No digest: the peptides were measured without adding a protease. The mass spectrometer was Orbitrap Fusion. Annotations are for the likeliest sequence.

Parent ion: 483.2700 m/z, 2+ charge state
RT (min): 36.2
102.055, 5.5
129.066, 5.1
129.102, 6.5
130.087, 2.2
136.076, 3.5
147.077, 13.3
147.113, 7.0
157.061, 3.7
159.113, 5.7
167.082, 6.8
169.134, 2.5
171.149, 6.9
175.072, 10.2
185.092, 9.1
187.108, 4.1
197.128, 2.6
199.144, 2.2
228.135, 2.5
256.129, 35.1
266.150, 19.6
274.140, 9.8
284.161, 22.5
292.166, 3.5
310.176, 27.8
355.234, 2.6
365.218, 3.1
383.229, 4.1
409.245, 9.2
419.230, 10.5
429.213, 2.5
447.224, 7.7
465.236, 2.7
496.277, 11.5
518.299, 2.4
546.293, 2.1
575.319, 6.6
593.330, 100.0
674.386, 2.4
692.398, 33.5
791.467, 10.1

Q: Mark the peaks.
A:
129.102  y1-H2O
130.087  y1-NH3
136.076  imm. Y
147.077  a2
147.113  y1
157.061  b2-H2O
159.113  int. SV-CO
167.082  int. PS-H2O
169.134  int. VP-CO
171.149  int. VV-CO
175.072  b2
185.092  int. PS
187.108  int. SV
197.128  int. VP
199.144  int. VV
256.129  b3-H2O
266.150  int. VPS-H2O
274.140  b3
284.161  int. VPS
292.166  y2-H2O
310.176  y2
383.229  int. SVVP
409.245  y3
447.224  int. PSVY
496.277  y4
575.319  y5-H2O
593.330  y5
674.386  y6-H2O
692.398  y6
791.467  y7

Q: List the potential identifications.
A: SSVVPSVYK, probability 0.99